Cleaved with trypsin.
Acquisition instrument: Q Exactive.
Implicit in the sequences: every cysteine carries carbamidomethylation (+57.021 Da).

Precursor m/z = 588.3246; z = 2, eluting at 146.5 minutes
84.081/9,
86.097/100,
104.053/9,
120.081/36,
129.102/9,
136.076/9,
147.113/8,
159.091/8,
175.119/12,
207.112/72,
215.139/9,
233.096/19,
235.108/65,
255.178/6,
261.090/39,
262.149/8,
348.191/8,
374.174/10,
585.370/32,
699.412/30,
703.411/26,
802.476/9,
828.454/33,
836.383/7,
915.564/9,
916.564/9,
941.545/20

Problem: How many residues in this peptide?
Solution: 10 amino acid residues.

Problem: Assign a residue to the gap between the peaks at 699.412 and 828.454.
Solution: Between the peaks lies a gap of 129.042, matching glutamate (E), for which the residue mass is 129.043.

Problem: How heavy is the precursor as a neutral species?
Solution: Take the m/z, subtract 1.00728, multiply what remains by 2, and you get 1174.635 Da.

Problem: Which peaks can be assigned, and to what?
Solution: 175.119 is y(1) +R | 262.149 is y(2) +S | 585.370 is y(5) +PLI | 699.412 is y(6) +N | 828.454 is y(7) +E | 941.545 is y(8) +L | 235.108 is b(2) +SF | 348.191 is b(3) +L | 207.112 is a(2) | 86.097 is immonium L/I | 120.081 is immonium F

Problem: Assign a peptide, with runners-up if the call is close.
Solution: SFLENPLISR (prob. 99%)

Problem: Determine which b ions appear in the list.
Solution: b2 and b3.

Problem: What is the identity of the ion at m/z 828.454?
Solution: Peak m/z 828.454 -> y(7): the last 7 residues (ENPLISR), charge 1+.

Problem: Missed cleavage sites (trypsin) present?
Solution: Missed sites: 0.